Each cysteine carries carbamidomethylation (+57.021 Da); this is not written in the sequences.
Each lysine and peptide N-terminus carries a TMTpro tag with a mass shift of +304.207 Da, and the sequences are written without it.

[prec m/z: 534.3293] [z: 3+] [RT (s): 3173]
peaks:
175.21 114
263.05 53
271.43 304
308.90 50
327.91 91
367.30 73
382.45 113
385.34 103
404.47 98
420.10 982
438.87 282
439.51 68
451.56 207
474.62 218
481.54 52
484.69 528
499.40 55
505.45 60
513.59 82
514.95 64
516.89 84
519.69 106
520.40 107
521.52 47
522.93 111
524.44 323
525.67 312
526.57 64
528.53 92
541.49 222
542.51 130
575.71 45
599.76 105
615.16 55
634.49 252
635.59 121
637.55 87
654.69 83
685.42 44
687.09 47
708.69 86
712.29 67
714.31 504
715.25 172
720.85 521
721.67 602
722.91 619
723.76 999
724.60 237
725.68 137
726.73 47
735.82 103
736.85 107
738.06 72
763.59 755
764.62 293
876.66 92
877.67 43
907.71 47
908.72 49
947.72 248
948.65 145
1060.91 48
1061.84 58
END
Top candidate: VTEEIAIPLRR
Conf.: firm
Alternative assignments: none in contention
Modified residues: only the fixed ones; Elemental formula: C65[13C]7H126N18[15N]2O20; Calculated monoisotopic mass: 1599.9633 Da; Matched intensity: 51%; Protein match: ATPase family AAA domain-containing protein 5 (ATAD5, Q96QE3)
Ion assignments: y7(2+) at 420.10 | b4 at 763.59 | y8(2+) at 484.69 | b10(2+) at 714.31 | y4-17 at 524.44 | y4(2+) at 271.43 | b4 13C at 764.62 | b5(2+) at 438.87 | b3 at 634.49 | b6 at 947.72 | y4 at 541.49 | b6(2+) at 474.62 | b6 13C at 948.65 | b3 13C at 635.59 | y1 at 175.21 | b4(2+) at 382.45 | y10(2+) at 599.76 | b1 at 404.47 | b5 at 876.66 | parent-18(3+) at 528.53 | y5(2+) at 327.91 | y5-17 at 637.55 | y5 at 654.69 | b2 at 505.45 | b5 13C at 877.67

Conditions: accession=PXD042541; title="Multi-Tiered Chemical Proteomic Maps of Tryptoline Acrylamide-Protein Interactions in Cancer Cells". Organism(s): Homo sapiens. Digest: trypsin. Peptide fragmentation: CID. Fragment m/z values are accurate only to about 0.5.